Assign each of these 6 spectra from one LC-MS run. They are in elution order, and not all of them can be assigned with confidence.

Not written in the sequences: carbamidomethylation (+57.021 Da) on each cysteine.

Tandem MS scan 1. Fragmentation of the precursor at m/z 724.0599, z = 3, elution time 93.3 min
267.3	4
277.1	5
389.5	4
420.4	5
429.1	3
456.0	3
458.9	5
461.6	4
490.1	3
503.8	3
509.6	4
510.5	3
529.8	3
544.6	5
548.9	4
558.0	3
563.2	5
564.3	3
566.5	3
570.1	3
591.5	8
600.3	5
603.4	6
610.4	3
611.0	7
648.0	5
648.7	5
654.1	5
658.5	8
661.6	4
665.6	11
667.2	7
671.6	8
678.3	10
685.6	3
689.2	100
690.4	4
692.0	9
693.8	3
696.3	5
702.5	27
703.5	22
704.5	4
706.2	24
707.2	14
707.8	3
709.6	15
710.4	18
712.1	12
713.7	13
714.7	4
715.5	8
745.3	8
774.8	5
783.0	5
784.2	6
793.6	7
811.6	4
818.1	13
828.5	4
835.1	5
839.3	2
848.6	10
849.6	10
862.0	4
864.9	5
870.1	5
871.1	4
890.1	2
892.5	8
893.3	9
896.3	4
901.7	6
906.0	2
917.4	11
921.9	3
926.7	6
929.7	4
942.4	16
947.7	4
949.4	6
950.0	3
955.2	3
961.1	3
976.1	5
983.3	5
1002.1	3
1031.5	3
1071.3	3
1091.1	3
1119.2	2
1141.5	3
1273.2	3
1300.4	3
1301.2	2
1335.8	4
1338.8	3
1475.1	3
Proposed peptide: VTIEASGSSAVHVPAPGGAPPIR (65%)
Fragment matches: {"942.4": "b21 2+", "713.7": "y15 2+", "893.3": "b20 2+", "745.3": "b8", "1335.8": "b14", "1031.5": "y11", "1338.8": "y14", "610.4": "y6"}

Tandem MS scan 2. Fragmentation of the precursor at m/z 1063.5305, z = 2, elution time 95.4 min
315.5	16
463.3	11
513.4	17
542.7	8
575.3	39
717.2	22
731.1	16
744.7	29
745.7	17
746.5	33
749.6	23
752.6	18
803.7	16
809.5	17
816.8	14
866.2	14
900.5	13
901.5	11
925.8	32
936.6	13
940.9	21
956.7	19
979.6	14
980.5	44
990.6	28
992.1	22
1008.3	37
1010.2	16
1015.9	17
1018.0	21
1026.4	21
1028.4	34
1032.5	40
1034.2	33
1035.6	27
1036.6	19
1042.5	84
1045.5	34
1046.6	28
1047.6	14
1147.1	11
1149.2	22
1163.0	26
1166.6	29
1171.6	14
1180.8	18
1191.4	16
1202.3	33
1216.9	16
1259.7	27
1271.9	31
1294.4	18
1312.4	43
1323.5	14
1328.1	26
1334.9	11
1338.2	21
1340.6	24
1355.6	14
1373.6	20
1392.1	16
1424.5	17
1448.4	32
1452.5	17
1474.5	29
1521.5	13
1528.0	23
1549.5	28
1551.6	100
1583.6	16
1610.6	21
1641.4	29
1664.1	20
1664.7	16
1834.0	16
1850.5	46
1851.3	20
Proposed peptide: [+43.0058]-AVIGSTYMLTQDEVLWEK (90%)
Formula: C95H148N22O31S | Theoretical neutral mass: 2125.0402 Da | Explained intensity: 15% | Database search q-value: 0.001 | Stretches of unproven order: A1-M8, T10-D12, W16-K18
Fragment matches: {"1551.6": "b14", "575.3": "y4", "717.2": "b7-H2O", "1373.6": "y11-H2O", "1452.5": "b13", "1191.4": "b11-NH3", "1664.7": "b15", "866.2": "b8", "1323.5": "b12", "979.6": "b9", "900.5": "y15 2+ or y7-H2O"}

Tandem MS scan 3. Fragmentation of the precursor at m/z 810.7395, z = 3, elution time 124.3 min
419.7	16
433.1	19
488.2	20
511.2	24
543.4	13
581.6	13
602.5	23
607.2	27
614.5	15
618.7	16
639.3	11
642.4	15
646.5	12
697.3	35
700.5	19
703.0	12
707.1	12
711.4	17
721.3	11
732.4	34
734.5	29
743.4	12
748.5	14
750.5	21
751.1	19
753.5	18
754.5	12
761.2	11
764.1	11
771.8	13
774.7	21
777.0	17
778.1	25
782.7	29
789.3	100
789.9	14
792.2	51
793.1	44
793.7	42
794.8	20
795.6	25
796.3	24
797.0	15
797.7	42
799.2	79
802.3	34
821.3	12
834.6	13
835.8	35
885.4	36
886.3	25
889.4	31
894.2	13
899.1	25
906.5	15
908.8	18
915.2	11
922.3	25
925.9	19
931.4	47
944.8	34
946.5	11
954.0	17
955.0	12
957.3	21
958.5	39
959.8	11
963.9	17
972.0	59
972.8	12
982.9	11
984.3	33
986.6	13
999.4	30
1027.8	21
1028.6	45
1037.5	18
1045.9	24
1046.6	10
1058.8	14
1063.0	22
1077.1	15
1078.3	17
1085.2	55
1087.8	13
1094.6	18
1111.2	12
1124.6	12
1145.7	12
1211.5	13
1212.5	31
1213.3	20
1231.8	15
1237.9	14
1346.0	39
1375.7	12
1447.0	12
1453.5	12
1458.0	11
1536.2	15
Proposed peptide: [+43.0058]-EKIEAELQDICNDVLELLDK (85%)
Formula: C103H172N26O39S | Theoretical neutral mass: 2429.1996 Da | Explained intensity: 16% | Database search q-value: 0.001 | Stretches of unproven order: E1-E4, E6-Q8, D9-I10, C11-E16, D19-K20
Fragment matches: {"972.0": "b16 2+", "1085.2": "b18 2+", "792.2": "b13-H2O 2+", "1028.6": "b17 2+", "944.8": "y16 2+", "984.3": "b8", "1212.5": "b10", "488.2": "y4", "1213.3": "b10 isotope", "908.8": "y15 2+"}

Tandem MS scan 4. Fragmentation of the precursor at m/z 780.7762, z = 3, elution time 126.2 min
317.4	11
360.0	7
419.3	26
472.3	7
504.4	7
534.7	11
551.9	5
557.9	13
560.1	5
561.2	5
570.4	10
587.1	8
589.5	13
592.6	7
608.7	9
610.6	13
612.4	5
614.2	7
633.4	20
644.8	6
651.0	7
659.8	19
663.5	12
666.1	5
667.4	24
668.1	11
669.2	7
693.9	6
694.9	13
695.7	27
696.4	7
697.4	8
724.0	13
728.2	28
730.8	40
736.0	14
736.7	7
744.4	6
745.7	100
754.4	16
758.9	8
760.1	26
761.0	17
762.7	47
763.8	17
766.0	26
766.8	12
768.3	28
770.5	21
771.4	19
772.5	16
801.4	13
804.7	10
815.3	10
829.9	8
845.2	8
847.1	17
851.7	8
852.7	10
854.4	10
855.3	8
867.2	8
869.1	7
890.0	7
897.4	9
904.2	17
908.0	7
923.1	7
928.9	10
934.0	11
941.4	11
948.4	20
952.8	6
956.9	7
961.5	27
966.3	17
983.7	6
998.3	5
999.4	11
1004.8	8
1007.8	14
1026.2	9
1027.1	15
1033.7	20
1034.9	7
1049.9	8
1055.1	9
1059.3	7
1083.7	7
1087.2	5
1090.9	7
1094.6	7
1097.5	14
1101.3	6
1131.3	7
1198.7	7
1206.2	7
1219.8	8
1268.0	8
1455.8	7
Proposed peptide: [+43.0058]-KPNLILNVDGLIGVAFVDMLR (80%)
Fragment matches: {"745.7": "b14 2+", "961.5": "b18 2+", "419.3": "y3", "667.4": "b12 2+", "633.4": "y5", "1033.7": "b9-NH3", "904.2": "b17 2+", "1027.1": "b19 2+", "317.4": "y5 2+", "854.4": "b16 2+", "1083.7": "b20 2+", "923.1": "y17 2+", "504.4": "y9 2+"}

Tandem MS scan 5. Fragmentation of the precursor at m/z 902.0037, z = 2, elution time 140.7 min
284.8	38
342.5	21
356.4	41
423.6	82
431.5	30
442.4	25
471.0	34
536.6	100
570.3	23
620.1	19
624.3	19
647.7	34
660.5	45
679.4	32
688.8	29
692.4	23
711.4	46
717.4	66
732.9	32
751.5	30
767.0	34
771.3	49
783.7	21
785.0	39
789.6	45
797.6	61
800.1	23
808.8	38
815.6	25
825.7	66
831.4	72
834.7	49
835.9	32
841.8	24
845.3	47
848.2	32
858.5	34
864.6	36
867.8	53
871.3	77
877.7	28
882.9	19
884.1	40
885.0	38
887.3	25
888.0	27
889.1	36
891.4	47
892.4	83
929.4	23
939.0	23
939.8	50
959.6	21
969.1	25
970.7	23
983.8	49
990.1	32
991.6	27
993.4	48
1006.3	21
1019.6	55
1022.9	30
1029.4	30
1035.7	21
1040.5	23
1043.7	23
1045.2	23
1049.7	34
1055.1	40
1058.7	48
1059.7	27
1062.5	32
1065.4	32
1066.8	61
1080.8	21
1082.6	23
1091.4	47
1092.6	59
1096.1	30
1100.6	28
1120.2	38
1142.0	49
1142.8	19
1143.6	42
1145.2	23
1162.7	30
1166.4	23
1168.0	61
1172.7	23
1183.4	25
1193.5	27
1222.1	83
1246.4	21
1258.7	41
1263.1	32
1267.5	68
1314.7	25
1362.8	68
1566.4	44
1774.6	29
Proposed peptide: [+43.0058]-LQAILEDIQVTLFTR (85%)
Formula: C81H135N21O25 | Theoretical neutral mass: 1801.9938 Da | Explained intensity: 12% | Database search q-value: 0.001 | Stretches of unproven order: L1-A3, D7-I8, Q9-T11, F13-R15
Fragment matches: {"536.6": "y4", "1222.1": "y10", "423.6": "y3", "1092.6": "y9", "939.8": "b8", "356.4": "b3", "864.6": "y7"}

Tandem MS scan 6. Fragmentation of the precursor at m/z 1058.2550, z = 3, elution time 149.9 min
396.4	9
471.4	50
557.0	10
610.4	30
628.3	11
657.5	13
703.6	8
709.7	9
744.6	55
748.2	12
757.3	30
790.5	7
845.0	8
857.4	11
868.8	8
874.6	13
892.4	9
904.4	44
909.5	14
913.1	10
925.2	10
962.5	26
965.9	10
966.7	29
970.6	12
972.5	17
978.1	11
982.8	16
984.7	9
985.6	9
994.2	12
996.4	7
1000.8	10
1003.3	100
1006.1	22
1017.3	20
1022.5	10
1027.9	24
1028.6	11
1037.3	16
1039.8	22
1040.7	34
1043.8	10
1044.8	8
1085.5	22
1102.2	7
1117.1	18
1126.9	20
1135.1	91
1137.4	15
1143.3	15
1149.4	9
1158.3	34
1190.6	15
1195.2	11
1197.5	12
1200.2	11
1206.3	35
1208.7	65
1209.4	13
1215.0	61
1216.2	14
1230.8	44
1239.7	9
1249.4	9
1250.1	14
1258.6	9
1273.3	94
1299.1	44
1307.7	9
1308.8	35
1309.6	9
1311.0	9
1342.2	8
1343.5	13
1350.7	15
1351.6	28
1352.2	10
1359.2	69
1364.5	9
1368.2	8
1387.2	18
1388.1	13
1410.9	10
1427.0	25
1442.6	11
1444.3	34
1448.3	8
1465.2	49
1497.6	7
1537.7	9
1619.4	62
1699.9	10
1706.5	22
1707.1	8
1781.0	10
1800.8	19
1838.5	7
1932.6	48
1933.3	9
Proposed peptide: [+43.0058]-IEGLTAEFVNLEFLSLINVGLISVSNLPK (90%)
Formula: C146H238N34O44 | Theoretical neutral mass: 3171.7431 Da | Explained intensity: 52% | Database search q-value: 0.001 | Stretches of unproven order: I1-E2, G3-L4, E12-G20, V24-S25, N26-L27, P28-K29
Fragment matches: {"1003.3": "b9", "1273.3": "y23 2+", "1135.1": "y21 2+", "1359.2": "y25 2+", "1208.7": "y22 2+", "1215.0": "b22 2+", "744.6": "y7", "471.4": "y4", "1465.2": "b27 2+", "1299.1": "b24-H2O 2+", "1230.8": "b11", "904.4": "b8", "1206.3": "b22-H2O 2+", "1308.8": "y24 2+", "1444.3": "y27 2+", "1158.3": "b21 2+", "757.3": "b7", "1351.6": "b25 2+", "1085.5": "y20 2+", "972.5": "y18 2+", "657.5": "y6", "970.6": "y9", "628.3": "b6", "857.4": "y8", "1028.6": "y19 2+", "557.0": "b5", "1258.6": "b23 2+", "845.0": "b15-H2O 2+", "1102.2": "b20 2+"}

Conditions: This sample is of Homo sapiens origin. Proteolysis: trypsin. The measurements used LTQ Orbitrap as the mass spectrometer and CID for fragmentation. Fragment masses are of low resolution, good to about 0.5 m/z.